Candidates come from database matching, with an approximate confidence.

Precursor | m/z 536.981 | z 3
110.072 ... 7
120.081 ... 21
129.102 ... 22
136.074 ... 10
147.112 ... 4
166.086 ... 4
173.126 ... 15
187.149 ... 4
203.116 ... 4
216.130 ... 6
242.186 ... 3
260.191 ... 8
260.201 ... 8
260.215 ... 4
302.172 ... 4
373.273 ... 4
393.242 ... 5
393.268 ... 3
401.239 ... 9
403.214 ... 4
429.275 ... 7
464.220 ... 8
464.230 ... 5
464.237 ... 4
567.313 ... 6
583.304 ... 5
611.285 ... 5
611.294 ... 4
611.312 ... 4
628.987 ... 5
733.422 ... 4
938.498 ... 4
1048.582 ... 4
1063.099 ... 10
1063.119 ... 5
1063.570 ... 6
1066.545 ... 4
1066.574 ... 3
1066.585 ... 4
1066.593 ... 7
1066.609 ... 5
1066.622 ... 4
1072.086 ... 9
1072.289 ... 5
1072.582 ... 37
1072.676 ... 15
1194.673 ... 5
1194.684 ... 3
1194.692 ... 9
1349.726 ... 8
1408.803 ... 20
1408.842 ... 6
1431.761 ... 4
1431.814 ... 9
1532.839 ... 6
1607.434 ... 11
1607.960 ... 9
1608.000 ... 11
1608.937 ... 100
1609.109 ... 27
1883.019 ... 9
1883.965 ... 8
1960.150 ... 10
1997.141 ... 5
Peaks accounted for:
y1: 147.112
y2: 260.201
y6: 733.422
y9: 1066.593
y10: 1194.684
y12: 1408.803
b3: 302.172
b12: 1349.726
y1-H2O: 129.102
y2-H2O: 242.186
y9-H2O: 1048.582
a2: 173.126
prec: 1608.937
F immonium: 120.081
Peptide: SLTIKSVFTRSELK
Reliability: very strong
Species: Homo sapiens
Neutral mass: 1607.921 Da
Order taken from the database: S1-L2, S6-F8, T9-E12

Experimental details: Species of origin: Homo sapiens. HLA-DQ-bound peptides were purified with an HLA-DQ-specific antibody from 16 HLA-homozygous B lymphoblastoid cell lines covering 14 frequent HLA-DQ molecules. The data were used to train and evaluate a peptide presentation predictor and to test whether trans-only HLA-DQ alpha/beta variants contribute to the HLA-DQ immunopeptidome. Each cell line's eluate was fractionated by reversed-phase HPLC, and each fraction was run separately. HLA-DQ affinity purification with SPVL3 antibody from cell pellets, acid elution, offline C18 RP-HPLC fractionation at pH 2 (2-min fractions), with iRT peptides added; nanoLC C18 gradient, TripleTOF 5600, positive mode IDA with CID. Recorded for this sample: run type: fraction series; strain: IHW09072; material: HLA-homozygous B lymphoblastoid cells; medium: RPMI with 15% fetal bovine serum and sodium pyruvate; extract: HLA-DQ-bound peptides (SPVL3 antibody affinity eluate); fraction: RP-HPLC fraction 22. The peptides were analyzed without enzymatic digestion. Instrument = TripleTOF 5600.